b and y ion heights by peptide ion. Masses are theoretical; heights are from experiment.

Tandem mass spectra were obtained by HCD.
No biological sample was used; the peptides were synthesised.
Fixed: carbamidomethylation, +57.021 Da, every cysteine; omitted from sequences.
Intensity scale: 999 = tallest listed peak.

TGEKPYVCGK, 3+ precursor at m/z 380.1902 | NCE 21
(147.113,17) (y1)
(159.076,69) (b2)
(182.586,11) (y3++)
(204.134,18) (y2)
(232.120,8) (y4++)
(338.669,10) (b6++)
(362.178,41) (y6++)
(364.165,115) (y3)
(426.226,94) (y7++)
(463.233,73) (y4)
(468.218,12) (b8++)
(490.747,124) (y8++)
(519.258,999) (y9++)
(626.297,25) (y5)
(676.330,36) (b6)
(723.349,248) (y6)
(775.398,13) (b7)
(851.444,9) (y7)

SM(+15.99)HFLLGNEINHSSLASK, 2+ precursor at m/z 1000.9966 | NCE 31
(234.145,164) (y2)
(305.182,202) (y3)
(372.134,656) (b3)
(505.298,246) (y5)
(519.202,752) (b4)
(592.330,349) (y6)
(632.286,541) (b5)
(729.389,245) (y7)
(745.370,213) (b6)
(815.433,137) (y15++)
(843.432,388) (y8)
(883.963,288) (y16++)
(956.516,111) (y9)
(1199.601,137) (y11)
(1256.623,999) (y12)
(1272.604,113) (b11)
(1369.707,600) (y13)
(1482.791,462) (y14)
(1629.859,174) (y15)

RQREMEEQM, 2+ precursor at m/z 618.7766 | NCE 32
(150.058,180) (y1)
(278.117,113) (y2)
(285.659,126) (b4++)
(351.179,57) (b5++)
(415.701,467) (b6++)
(441.268,75) (b3)
(480.222,999) (b7++)
(544.251,489) (b8++)
(570.311,56) (b4)
(1080.445,114) (y8)

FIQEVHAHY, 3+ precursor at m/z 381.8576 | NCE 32
(182.081,376) (y1)
(261.160,49) (b2)
(264.122,336) (y4++)
(313.656,94) (y5++)
(319.140,999) (y2)
(389.218,51) (b3)
(390.177,513) (y3)
(442.206,45) (y7++)
(527.236,476) (y4)
(626.305,327) (y5)
(755.347,363) (y6)
(883.406,144) (y7)

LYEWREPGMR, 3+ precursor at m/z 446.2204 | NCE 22
(175.119,11) (y1)
(230.620,7) (y4++)
(277.155,91) (b2)
(363.181,5) (y3)
(373.192,16) (y6++)
(374.692,3) (b5++)
(406.197,11) (b3)
(439.214,11) (b6++)
(460.234,39) (y4)
(466.232,199) (y7++)
(530.753,999) (y8++)
(589.276,7) (y5)
(612.285,680) (y9++)
(877.420,3) (b6)

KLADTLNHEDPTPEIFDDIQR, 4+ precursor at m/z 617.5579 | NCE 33
(175.119,412) (y1)
(242.186,64) (b2)
(303.178,146) (y2)
(313.223,32) (b3)
(397.196,110) (y6++)
(416.262,302) (y3)
(428.250,75) (b4)
(447.246,31) (b8++)
(453.738,29) (y7++)
(511.767,44) (b9++)
(531.289,449) (y4)
(566.785,108) (y9++)
(569.280,484) (b10++)
(642.382,38) (b6)
(646.314,999) (b17+++)
(646.315,999) (y5)
(668.331,568) (b12++)
(716.857,39) (b13++)
(722.351,20) (b19+++)
(756.425,61) (b7)
(781.378,541) (b14++)
(793.384,819) (y6)
(837.920,40) (b15++)
(893.484,26) (b8)
(906.468,190) (y7)
(1022.527,48) (b9)
(1035.510,59) (y8)
(1132.563,42) (y9)
(1137.553,95) (b10)
(1335.654,34) (b12)

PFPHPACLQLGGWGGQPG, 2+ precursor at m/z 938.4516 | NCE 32
(173.092,999) (y2)
(245.128,38) (b2)
(479.240,201) (b4)
(581.297,52) (b10++)
(638.319,43) (b12++)
(731.358,41) (b13++)
(759.869,183) (b14++)
(788.380,73) (b15++)
(852.409,126) (b16++)
(920.445,122) (b8)
(1048.503,295) (b9)
(1161.587,312) (b10)
(1218.609,125) (b11)
(1275.630,220) (b12)
(1461.710,128) (b13)

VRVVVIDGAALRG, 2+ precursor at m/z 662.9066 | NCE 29
(256.177,118) (b2)
(355.245,34) (b3)
(455.279,41) (b9++)
(490.798,41) (b10++)
(544.320,999) (y6)
(625.391,281) (b12++)
(659.347,133) (y7)
(772.431,131) (y8)
(781.493,799) (b7)
(871.500,156) (y9)
(909.552,55) (b9)
(970.568,93) (y10)
(980.589,185) (b10)
(1069.636,206) (y11)

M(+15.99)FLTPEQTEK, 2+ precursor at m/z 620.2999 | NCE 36
(147.113,160) (y1)
(276.155,50) (y2)
(295.111,575) (b2)
(366.182,71) (y6++)
(377.203,211) (y3)
(408.195,396) (b3)
(505.262,185) (y4)
(509.243,42) (b4)
(634.304,123) (y5)
(731.357,999) (y6)
(832.405,479) (y7)
(945.489,200) (y8)
(1092.557,52) (y9)

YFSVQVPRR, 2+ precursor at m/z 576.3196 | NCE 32
(175.119,999) (y1)
(264.174,26) (y4++)
(311.139,633) (b2)
(328.204,108) (y5++)
(331.220,16) (y2)
(377.738,182) (y6++)
(398.171,432) (b3)
(421.254,606) (y7++)
(428.273,539) (y3)
(489.264,10) (b8++)
(494.788,621) (y8++)
(497.239,41) (b4)
(527.341,228) (y4)
(625.298,82) (b5)
(655.400,401) (y5)
(724.366,45) (b6)
(754.468,147) (y6)
(841.500,558) (y7)
(977.520,225) (b8)
(988.569,60) (y8)

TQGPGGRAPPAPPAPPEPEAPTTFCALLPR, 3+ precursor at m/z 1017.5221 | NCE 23
(175.119,5) (y1)
(230.114,31) (b2)
(272.172,25) (y2)
(287.135,9) (b3)
(385.256,11) (y3)
(411.714,6) (b9++)
(460.241,4) (b10++)
(495.759,22) (b11++)
(498.340,7) (y4)
(544.286,82) (b12++)
(569.377,6) (y5)
(588.316,18) (y10++)
(592.812,30) (b13++)
(623.834,9) (y11++)
(628.331,139) (b14++)
(654.332,18) (b7)
(676.857,61) (b15++)
(725.369,45) (b8)
(725.383,45) (b16++)
(729.408,8) (y6)
(736.882,95) (y13++)
(789.905,59) (b17++)
(822.422,9) (b9)
(838.431,4) (b18++)
(849.930,10) (y15++)
(876.476,12) (y7)
(898.456,999) (y16++)
(902.952,15) (b19++)
(919.474,5) (b10)
(938.471,53) (b20++)
(977.524,8) (y8)
(982.501,9) (y18++)
(990.512,255) (b11)
(1031.027,290) (y19++)
(1066.546,5) (y20++)
(1087.564,10) (b12)
(1163.599,33) (y22++)
(1175.624,70) (y10)
(1199.117,9) (y23++)
(1246.661,19) (y11)
(1255.654,390) (b14)
(1333.655,9) (b27++)
(1382.716,8) (y27++)
(1390.197,5) (b28++)
(1411.226,17) (y28++)
(1472.757,79) (y13)
(1578.802,27) (b17)
(1698.852,34) (y15)
(1795.905,27) (y16)
(1866.942,4) (y17)
(1963.995,5) (y18)

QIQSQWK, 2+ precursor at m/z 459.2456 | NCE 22
(147.113,159) (y1)
(242.150,206) (b2)
(333.192,304) (y2)
(338.674,304) (y5++)
(370.208,30) (b3)
(395.216,29) (y6++)
(457.241,26) (b4)
(461.251,135) (y3)
(548.283,999) (y4)
(585.299,10) (b5)
(676.341,644) (y5)
(771.378,15) (b6)
(789.425,48) (y6)

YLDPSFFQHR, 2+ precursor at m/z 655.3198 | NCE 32
(175.119,111) (y1)
(277.155,217) (b2)
(312.178,72) (y2)
(367.690,29) (y5++)
(392.182,181) (b3)
(411.206,48) (y6++)
(440.236,72) (y3)
(459.733,718) (y7++)
(517.246,187) (y8++)
(573.788,21) (y9++)
(587.305,203) (y4)
(734.373,161) (y5)
(821.405,207) (y6)
(918.458,999) (y7)
(1033.485,345) (y8)
(1146.569,25) (y9)

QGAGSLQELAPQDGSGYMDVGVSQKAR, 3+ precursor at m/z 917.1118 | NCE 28
(175.119,97) (y1)
(186.087,100) (b2)
(246.156,50) (y2)
(257.124,89) (b3)
(314.146,26) (b4)
(373.219,76) (y7++)
(374.251,32) (y3)
(422.754,119) (y8++)
(480.267,32) (y9++)
(502.310,45) (y4)
(514.262,70) (b6)
(545.787,60) (y10++)
(589.342,170) (y5)
(627.319,26) (y11++)
(642.321,65) (b7)
(655.830,48) (y12++)
(688.410,33) (y6)
(699.346,42) (y13++)
(727.856,146) (y14++)
(745.432,329) (y7)
(771.363,93) (b8)
(785.370,60) (y15++)
(844.500,164) (y8)
(849.399,54) (y16++)
(884.447,91) (b9)
(897.926,999) (y17++)
(933.444,356) (y18++)
(955.484,220) (b10)
(959.527,166) (y9)
(989.986,112) (y19++)
(1054.507,88) (y20++)
(1090.567,155) (y10)
(1118.537,74) (y21++)
(1310.652,67) (y12)
(1397.684,36) (y13)
(1454.706,42) (y14)
(1569.733,39) (y15)